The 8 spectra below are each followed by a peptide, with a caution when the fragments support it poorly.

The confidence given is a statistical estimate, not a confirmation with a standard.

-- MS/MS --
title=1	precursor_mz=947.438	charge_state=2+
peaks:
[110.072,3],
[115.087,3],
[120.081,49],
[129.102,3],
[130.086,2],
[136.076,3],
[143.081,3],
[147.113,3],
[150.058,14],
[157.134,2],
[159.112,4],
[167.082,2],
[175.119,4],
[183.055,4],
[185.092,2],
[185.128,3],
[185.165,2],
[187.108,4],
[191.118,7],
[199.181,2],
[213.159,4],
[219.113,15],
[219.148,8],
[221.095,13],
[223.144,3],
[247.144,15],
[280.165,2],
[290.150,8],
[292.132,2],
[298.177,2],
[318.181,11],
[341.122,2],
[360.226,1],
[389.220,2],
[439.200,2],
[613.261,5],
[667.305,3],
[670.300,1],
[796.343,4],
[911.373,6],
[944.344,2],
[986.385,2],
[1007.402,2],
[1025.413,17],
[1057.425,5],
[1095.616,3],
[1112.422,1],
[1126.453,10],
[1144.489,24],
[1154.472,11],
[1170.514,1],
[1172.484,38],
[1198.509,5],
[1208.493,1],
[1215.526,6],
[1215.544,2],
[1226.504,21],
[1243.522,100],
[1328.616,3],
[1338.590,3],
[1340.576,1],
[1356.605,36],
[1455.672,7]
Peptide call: SVLDDHEDNFAIVFAAM
How sure: 99%
Marked peaks: 150.058 (y1 +M) | 221.095 (y2 +A) | 292.132 (y3 +A) | 439.200 (y4 +F) | 187.108 (b2 +SV) | 667.305 (b6) | 796.343 (b7 +E) | 911.373 (b8 +D) | 1025.413 (b9 +N) | 1172.484 (b10 +F) | 1243.522 (b11 +A) | 1356.605 (b12 +I) | 1455.672 (b13 +V) | 1007.402 (b9-H2O) | 1154.472 (b10-H2O) | 1226.504 (b11-NH3) | 613.261 (b11-H2O^2+) | 1338.590 (b12-H2O) | 159.112 (a2) | 1144.489 (a10) | 1215.526 (a11) | 1328.616 (a12) | 115.087 (AA-CO internal) | 143.081 (AA internal) | 157.134 (AI-CO internal) | 185.128 (AI internal) | 185.165 (VL-CO internal) | 191.118 (FA-CO internal) | 213.159 (VL internal) | 219.113 (FA internal) | 219.148 (VF-CO internal) | 247.144 (VF internal) | 290.150 (FAA internal) | 318.181 (VFA internal) | 360.226 (IVF internal) | 389.220 (VFAA internal) | 110.072 (imm(H)) | 120.081 (imm(F))

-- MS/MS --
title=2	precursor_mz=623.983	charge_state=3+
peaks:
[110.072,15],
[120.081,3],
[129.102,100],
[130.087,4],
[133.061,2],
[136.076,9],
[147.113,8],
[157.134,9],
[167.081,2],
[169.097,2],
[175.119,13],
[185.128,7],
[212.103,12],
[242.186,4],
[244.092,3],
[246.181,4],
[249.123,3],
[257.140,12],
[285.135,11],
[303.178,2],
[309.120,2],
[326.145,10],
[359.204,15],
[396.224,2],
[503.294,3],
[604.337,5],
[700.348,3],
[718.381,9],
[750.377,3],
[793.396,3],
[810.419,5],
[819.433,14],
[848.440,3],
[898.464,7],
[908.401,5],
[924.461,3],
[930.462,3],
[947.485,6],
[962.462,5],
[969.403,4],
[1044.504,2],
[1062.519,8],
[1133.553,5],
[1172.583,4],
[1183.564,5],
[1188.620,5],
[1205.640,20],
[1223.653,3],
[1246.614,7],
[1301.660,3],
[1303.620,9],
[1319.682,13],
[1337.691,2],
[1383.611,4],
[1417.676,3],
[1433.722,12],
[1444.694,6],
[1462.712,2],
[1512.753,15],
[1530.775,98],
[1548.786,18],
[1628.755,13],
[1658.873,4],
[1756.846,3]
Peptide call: IKPNNPALNPERS(ph)PSR
How sure: 95%
Marked peaks: 175.119 (y1 +R) | 359.204 (y3 +PS) | 908.401 (y7) | 1303.620 (y11) | 1417.676 (y12 +N) | 1628.755 (y14 +PN) | 1756.846 (y15 +K) | 242.186 (b2 +IK) | 810.419 (y7-H3PO4) | 924.461 (y8-H3PO4) | 1205.640 (y11-H3PO4) | 1319.682 (y12-H3PO4) | 1433.722 (y13-H3PO4) | 1530.775 (y14-H3PO4) | 1658.873 (y15-H3PO4) | 718.381 (b7-NH3) | 326.145 (PNN internal) | 396.224 (NPAL internal)

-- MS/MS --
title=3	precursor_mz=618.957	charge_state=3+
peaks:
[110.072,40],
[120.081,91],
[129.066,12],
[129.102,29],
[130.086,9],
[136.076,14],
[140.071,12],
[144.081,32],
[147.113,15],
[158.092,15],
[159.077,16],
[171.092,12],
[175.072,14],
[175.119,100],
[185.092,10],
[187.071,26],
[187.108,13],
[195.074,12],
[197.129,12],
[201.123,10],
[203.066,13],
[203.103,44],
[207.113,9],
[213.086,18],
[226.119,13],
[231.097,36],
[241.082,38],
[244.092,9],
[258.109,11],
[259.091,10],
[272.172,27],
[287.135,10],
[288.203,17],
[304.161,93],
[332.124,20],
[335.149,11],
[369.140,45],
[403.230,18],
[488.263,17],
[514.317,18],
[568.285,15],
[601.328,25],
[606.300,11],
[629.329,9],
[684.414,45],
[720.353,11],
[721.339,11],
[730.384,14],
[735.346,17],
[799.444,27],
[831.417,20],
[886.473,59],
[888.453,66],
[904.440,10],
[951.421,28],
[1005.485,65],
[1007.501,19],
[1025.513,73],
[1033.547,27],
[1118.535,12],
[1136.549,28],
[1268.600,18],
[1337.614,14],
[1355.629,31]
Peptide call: EEQLSN(deam)QHGTELANQR
How sure: 95%
Marked peaks: 175.119 (y1 +R) | 488.263 (y4 +ANQ) | 730.384 (y6 +EL) | 888.453 (y8 +GT) | 1025.513 (y9 +H) | 1268.600 (y11 +N(deam)Q) | 1355.629 (y12 +S) | 259.091 (b2 +EE) | 158.092 (y1-NH3) | 1007.501 (y9-H2O) | 1136.549 (y10-NH3) | 568.285 (y10-H2O^2+) | 1337.614 (y12-H2O) | 241.082 (b2-H2O) | 369.140 (b3-H2O) | 231.097 (a2) | 110.072 (imm(H))

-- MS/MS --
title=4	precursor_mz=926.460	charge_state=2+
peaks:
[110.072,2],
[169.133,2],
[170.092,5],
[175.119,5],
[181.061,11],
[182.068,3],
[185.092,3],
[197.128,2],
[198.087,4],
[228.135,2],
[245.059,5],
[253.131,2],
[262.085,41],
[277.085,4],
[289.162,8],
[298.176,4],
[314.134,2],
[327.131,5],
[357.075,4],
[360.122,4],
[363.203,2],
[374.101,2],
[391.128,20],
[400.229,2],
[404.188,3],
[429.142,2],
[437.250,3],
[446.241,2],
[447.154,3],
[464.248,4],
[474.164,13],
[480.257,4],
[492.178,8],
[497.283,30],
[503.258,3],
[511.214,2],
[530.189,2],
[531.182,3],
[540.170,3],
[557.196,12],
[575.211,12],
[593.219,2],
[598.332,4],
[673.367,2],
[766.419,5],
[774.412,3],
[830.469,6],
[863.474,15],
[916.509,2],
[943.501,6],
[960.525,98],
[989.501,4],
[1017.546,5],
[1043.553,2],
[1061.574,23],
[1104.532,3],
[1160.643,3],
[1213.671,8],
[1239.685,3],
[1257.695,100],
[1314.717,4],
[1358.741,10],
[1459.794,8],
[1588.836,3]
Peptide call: NM(ox)ETTPVTPPPATPPGAR isolated at M+2
How sure: 99%
Marked peaks: 175.119 (y1 +R) | 400.229 (y4 +PGA) | 497.283 (y5 +P) | 598.332 (y6 +T) | 766.419 (y8 +PA) | 863.474 (y9 +P) | 960.525 (y10 +P) | 1061.574 (y11 +T) | 1160.643 (y12 +V) | 1257.695 (y13 +P) | 1358.741 (y14 +T) | 1459.794 (y15 +T) | 1588.836 (y16 +E) | 262.085 (b2 +NM(ox)) | 391.128 (b3 +E) | 492.178 (b4 +T) | 593.219 (b5 +T) | 480.257 (y5-NH3) | 943.501 (y10-NH3) | 1239.685 (y13-H2O) | 198.087 (b2-CH4SO) | 245.059 (b2-NH3) | 327.131 (b3-CH4SO) | 374.101 (b3-NH3) | 474.164 (b4-H2O) | 575.211 (b5-H2O) | 169.133 (PV-CO internal) | 197.128 (PV internal) | 277.085 (M(ox)E internal) | 298.176 (TPV internal) | 363.203 (PPPA internal) | 464.248 (PPPAT internal)

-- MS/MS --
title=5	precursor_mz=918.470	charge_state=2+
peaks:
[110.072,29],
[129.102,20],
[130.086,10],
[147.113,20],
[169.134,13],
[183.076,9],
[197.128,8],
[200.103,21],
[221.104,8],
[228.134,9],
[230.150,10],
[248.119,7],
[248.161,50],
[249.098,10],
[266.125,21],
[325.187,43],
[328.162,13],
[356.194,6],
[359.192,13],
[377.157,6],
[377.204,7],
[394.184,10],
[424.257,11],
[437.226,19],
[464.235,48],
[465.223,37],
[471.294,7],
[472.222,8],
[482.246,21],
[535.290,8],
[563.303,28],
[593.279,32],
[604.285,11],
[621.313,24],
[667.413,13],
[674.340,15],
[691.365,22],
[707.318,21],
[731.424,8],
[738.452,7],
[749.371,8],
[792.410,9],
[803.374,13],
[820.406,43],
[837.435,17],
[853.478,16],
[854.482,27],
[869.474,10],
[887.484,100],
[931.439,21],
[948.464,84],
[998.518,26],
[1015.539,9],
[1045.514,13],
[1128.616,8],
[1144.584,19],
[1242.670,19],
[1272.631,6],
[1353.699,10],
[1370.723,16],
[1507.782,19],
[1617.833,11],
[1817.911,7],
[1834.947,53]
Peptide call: AQQHQNLQPVQVSETK isolated at M+1
How sure: 90%
Marked peaks: 147.113 (y1 +K) | 248.161 (y2 +T) | 377.204 (y3 +E) | 464.235 (y4 +S) | 563.303 (y5 +V) | 691.365 (y6 +Q) | 887.484 (y8 +PV) | 1015.539 (y9 +Q) | 1128.616 (y10 +L) | 1242.670 (y11 +N) | 1370.723 (y12 +Q) | 1507.782 (y13 +H) | 200.103 (b2 +AQ) | 328.162 (b3 +Q) | 465.223 (b4 +H) | 593.279 (b5 +Q) | 707.318 (b6 +N) | 820.406 (b7 +L) | 948.464 (b8 +Q) | 1045.514 (b9 +P) | 1144.584 (b10 +V) | 129.102 (y1-H2O) | 130.086 (y1-NH3) | 230.150 (y2-H2O) | 359.192 (y3-H2O) | 674.340 (y6-NH3) | 869.474 (y8-H2O) | 998.518 (y9-NH3) | 1617.833 (y14-H2O) | 183.076 (b2-NH3) | 803.374 (b7-NH3) | 931.439 (b8-NH3) | 1353.699 (b12-H2O) | 437.226 (a4) | 792.410 (a7) | 1834.947 (prec) | 169.134 (PV-CO internal) | 197.128 (PV internal) | 228.134 (NL internal) | 266.125 (QH internal) | 325.187 (QPV internal) | 356.194 (QNL internal) | 394.184 (QQH internal) | 424.257 (PVQV internal) | 110.072 (imm(H))

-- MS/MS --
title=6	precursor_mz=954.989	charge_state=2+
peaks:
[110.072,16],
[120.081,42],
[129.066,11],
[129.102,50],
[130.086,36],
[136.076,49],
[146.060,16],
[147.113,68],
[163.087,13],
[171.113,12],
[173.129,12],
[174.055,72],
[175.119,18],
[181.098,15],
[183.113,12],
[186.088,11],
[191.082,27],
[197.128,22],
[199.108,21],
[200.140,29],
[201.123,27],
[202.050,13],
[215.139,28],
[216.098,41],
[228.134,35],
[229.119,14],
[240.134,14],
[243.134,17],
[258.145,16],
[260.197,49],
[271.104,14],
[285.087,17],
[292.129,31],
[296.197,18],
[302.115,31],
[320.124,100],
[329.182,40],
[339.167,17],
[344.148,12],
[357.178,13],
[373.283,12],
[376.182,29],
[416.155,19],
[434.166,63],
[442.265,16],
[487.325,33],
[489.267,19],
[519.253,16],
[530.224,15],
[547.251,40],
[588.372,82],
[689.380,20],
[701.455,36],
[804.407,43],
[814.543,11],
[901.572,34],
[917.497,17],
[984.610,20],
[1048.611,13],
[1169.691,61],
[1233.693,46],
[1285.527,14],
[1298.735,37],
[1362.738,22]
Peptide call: W(diox)TNLEGQM(ox)SLITNILK
How sure: 90%
Marked peaks: 147.113 (y1 +K) | 260.197 (y2 +L) | 373.283 (y3 +I) | 487.325 (y4 +N) | 588.372 (y5 +T) | 701.455 (y6 +I) | 814.543 (y7 +L) | 901.572 (y8 +S) | 1048.611 (y9 +M(ox)) | 1233.693 (y11 +GQ) | 1362.738 (y12 +E) | 320.124 (b2 +W(diox)T) | 434.166 (b3 +N) | 547.251 (b4 +L) | 129.102 (y1-H2O) | 130.086 (y1-NH3) | 984.610 (y9-CH4SO) | 1169.691 (y11-CH4SO) | 1298.735 (y12-CH4SO) | 302.115 (b2-H2O) | 416.155 (b3-H2O) | 530.224 (b4-NH3) | 191.082 (a1) | 292.129 (a2) | 519.253 (a4) | 173.129 (SL-CO internal) | 183.113 (SL-H2O internal) | 186.088 (GQ internal) | 197.128 (IT-H2O internal) | 200.140 (NL-CO internal) | 201.123 (SL internal) | 215.139 (IT internal) | 216.098 (TN internal) | 228.134 (NL internal) | 243.134 (LE internal) | 329.182 (TNL internal) | 339.167 (NLE-H2O internal) | 357.178 (NLE internal) | 442.265 (LITN internal)

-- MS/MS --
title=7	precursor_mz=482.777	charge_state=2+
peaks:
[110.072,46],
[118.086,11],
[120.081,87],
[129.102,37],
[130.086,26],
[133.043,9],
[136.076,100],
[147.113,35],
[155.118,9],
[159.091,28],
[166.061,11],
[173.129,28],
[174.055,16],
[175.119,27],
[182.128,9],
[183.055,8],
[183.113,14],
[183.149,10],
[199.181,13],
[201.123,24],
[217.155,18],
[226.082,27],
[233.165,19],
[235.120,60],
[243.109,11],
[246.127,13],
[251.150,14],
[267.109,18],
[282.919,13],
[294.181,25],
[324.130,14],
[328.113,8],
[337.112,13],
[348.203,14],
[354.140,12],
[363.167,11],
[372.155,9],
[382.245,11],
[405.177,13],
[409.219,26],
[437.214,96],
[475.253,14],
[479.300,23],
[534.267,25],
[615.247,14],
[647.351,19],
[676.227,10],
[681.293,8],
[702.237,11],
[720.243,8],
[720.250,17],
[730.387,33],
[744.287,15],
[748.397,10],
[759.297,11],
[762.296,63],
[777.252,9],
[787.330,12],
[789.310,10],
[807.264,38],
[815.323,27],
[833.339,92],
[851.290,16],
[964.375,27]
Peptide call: HEGIPLTVV
How sure: 99%
Marked peaks: 118.086 (y1 +V) | 217.155 (y2 +V) | 267.109 (b2 +HE) | 324.130 (b3 +G) | 437.214 (b4 +I) | 534.267 (b5 +P) | 647.351 (b6 +L) | 748.397 (b7 +T) | 730.387 (b7-H2O) | 409.219 (a4) | 110.072 (imm(H))

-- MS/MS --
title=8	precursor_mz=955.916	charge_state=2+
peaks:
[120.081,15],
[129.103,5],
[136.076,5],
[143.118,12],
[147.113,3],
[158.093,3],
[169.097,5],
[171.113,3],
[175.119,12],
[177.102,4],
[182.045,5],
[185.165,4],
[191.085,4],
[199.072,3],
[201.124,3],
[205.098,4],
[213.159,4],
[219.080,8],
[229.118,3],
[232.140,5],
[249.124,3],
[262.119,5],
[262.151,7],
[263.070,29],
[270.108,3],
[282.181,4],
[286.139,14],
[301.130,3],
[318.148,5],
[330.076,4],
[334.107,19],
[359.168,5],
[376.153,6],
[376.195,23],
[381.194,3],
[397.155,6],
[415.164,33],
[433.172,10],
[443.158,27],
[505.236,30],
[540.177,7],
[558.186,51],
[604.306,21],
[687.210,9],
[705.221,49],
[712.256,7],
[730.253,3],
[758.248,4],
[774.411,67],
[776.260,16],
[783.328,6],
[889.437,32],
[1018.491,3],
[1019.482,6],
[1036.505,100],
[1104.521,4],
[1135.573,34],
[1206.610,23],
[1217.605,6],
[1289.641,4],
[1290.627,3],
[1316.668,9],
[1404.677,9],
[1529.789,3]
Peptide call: C(pyrocam)EGIDM(ox)AVFDGLVENSR
How sure: 70%
Marked peaks: 175.119 (y1 +R) | 262.151 (y2 +S) | 376.195 (y3 +N) | 505.236 (y4 +E) | 604.306 (y5 +V) | 774.411 (y7 +GL) | 889.437 (y8 +D) | 1036.505 (y9 +F) | 1135.573 (y10 +V) | 1206.610 (y11 +A) | 330.076 (b3 +C(pyrocam)EG) | 443.158 (b4 +I) | 558.186 (b5 +D) | 705.221 (b6 +M(ox)) | 776.260 (b7 +A) | 158.093 (y1-NH3) | 359.168 (y3-NH3) | 1018.491 (y9-H2O) | 1019.482 (y9-NH3) | 1289.641 (y12-CH4SO) | 1404.677 (y13-CH4SO) | 540.177 (b5-H2O) | 687.210 (b6-H2O) | 712.256 (b7-CH4SO) | 758.248 (b7-H2O) | 415.164 (a4) | 143.118 (GI-CO internal) | 171.113 (GI internal) | 185.165 (LV-CO internal) | 191.085 (M(ox)A-CO internal) | 201.124 (ID-CO internal) | 213.159 (LV internal) | 219.080 (M(ox)A internal) | 229.118 (ID internal) | 263.070 (DM(ox) internal) | 286.139 (GID internal) | 318.148 (M(ox)AV internal) | 334.107 (DM(ox)A internal) | 376.153 (IDM(ox) internal) | 433.172 (GIDM(ox) internal) | 120.081 (imm(F))

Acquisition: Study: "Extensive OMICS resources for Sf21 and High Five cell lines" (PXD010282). The study's record names Spodoptera frugiperda and Trichoplusia ni. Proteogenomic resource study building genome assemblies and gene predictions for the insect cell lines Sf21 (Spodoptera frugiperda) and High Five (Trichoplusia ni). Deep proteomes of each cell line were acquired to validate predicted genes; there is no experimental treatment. The peptides come from proteins digested with trypsin. Processing: isotope clusters collapsed and converted to charge 1; other peaks left as measured.